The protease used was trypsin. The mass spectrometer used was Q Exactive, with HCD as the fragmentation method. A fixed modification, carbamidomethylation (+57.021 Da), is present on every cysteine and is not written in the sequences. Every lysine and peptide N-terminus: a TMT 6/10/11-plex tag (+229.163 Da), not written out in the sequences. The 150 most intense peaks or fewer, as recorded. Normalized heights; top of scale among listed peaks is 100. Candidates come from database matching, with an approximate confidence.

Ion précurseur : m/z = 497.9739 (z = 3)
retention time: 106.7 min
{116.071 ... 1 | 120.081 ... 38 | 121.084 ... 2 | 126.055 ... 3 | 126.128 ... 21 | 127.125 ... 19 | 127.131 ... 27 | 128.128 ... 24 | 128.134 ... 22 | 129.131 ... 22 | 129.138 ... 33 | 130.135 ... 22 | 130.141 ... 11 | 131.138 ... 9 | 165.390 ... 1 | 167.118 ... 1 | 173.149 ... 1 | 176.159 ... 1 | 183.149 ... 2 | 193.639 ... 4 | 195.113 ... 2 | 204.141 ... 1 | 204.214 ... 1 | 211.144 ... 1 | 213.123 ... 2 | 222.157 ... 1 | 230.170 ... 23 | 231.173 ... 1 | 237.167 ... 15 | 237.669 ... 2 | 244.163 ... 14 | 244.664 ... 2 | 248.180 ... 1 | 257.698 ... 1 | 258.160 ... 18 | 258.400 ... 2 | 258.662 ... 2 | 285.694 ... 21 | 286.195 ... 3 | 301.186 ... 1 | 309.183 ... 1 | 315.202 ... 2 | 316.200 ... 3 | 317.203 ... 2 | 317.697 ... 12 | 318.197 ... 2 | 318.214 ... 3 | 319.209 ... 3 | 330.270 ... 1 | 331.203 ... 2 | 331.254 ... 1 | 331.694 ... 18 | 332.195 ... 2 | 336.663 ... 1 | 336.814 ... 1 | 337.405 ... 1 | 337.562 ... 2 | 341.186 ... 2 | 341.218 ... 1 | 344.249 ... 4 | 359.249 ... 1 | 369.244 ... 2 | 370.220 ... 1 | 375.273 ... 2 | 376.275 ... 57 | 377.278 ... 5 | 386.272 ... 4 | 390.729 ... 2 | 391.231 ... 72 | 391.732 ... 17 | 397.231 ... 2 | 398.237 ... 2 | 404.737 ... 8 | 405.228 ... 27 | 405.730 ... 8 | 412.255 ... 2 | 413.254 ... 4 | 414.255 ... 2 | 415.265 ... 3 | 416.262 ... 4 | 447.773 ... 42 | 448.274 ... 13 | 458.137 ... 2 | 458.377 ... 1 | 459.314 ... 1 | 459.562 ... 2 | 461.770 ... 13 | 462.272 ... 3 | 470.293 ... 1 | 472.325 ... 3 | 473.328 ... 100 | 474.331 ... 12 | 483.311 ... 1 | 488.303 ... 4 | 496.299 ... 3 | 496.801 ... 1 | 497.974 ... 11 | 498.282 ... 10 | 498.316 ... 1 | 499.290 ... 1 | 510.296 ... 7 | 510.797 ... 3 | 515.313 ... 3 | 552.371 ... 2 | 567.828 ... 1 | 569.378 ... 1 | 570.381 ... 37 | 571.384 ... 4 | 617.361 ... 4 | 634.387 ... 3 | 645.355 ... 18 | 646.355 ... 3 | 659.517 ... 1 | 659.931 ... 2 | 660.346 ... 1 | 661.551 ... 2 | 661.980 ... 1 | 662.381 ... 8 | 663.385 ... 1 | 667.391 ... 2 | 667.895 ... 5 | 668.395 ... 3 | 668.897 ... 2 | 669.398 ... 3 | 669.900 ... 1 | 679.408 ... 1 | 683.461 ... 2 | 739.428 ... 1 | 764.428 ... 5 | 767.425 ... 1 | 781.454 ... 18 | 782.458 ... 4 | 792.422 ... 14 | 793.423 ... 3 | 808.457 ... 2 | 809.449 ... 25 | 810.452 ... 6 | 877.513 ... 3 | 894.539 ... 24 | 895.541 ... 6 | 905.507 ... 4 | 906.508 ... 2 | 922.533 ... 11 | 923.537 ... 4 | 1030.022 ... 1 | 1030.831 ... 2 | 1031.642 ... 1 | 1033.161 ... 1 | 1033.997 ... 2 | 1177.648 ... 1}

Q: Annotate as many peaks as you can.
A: 120.081 -> immonium F, 121.084 -> immonium F 13C, 126.128 -> tag reporter, 127.125 -> tag reporter, 127.131 -> tag reporter, 128.128 -> tag reporter, 128.134 -> tag reporter, 129.131 -> tag reporter, 129.138 -> tag reporter, 130.135 -> tag reporter, 130.141 -> tag reporter, 131.138 -> tag reporter, 167.118 -> internal PP-CO, 183.149 -> internal LP-CO, 193.639 -> b1++, 195.113 -> internal PP, 211.144 -> internal LP, 230.170 -> intact tag, 231.173 -> intact tag 13C, 237.167 -> y2++, 237.669 -> y2++ 13C, 258.160 -> b2++, 258.662 -> b2++ 13C, 285.694 -> y3++, 286.195 -> y3++ 13C, 331.694 -> b3++, 332.195 -> b3++ 13C, 359.249 -> y1-NH3, 376.275 -> y1, 377.278 -> y1 13C, 386.272 -> b1, 405.228 -> b4++, 405.730 -> b4++ 13C, 461.770 -> b5++, 462.272 -> b5++ 13C, 473.328 -> y2, 474.331 -> y2 13C, 497.974 -> precursor+++, 510.296 -> b6++, 510.797 -> b6++ 13C, 515.313 -> b2, 552.371 -> y3-H2O, 570.381 -> y3, 571.384 -> y3 13C, 634.387 -> a3, 645.355 -> b3-NH3, 646.355 -> b3-NH3 13C, 662.381 -> b3, 663.385 -> b3 13C, 683.461 -> y4, 781.454 -> a4, 782.458 -> a4 13C, 792.422 -> b4-NH3, 793.423 -> b4-NH3 13C, 809.449 -> b4, 810.452 -> b4 13C, 894.539 -> a5, 895.541 -> a5 13C, 905.507 -> b5-NH3, 906.508 -> b5-NH3 13C, 922.533 -> b5, 923.537 -> b5 13C

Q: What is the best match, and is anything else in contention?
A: REFFLPPK
Assignment confidence: firm
Other contenders: -

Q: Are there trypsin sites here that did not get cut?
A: Missed cleavage count: 1; located after R1.